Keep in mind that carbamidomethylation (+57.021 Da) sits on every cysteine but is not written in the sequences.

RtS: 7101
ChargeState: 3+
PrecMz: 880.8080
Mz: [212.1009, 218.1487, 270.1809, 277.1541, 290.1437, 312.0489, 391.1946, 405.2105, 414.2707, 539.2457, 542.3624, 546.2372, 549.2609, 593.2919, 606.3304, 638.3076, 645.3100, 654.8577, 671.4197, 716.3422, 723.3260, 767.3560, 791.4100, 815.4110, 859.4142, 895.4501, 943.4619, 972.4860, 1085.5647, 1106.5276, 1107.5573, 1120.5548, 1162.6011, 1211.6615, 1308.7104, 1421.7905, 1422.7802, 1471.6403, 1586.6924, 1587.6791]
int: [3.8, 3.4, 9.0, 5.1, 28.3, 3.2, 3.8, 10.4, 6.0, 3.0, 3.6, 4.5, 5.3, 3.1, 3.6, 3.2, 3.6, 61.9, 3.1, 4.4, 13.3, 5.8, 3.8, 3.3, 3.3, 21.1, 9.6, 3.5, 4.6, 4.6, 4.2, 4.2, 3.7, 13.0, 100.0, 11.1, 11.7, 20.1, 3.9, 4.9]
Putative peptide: VAVSTEEVQYLIPPESQVEKPVAK
Confidence: 99%
Mods: none | Monoisotopic mass: 2639.4058 Da | Precursor error: -1.4 ppm | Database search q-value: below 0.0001 | Measured neutral mass: 2639.402 Da | Order not shown by the fragments: V1-V3, S4-E7, P14-E19, A23-K24
Annotation: y(2) (218.15), y(4) (414.27), y(5) (542.36), y(11) (1211.66), y(11)^2+ (606.33), y(12) (1308.71), y(12)^2+ (654.86), y(13) (1421.79), b(3) (270.18), b(7) (716.34), b(8) (815.41), b(9) (943.46), b(10) (1106.53), b(21)^2+ (1162.60), internal YL (277.15), internal VQY (391.19), internal QYL (405.21), internal PPESQ (539.25), internal PPESQV (638.31)

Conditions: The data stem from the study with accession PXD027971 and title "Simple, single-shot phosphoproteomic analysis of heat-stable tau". The study covers Macaca mulatta and Rattus norvegicus. Sample details: material: dorsolateral prefrontal cortex; time: 7 years of age; age group: young; extract: heat-stable fraction, total lysate (unenriched). Cleaved with trypsin. MS/MS acquired on Q Exactive.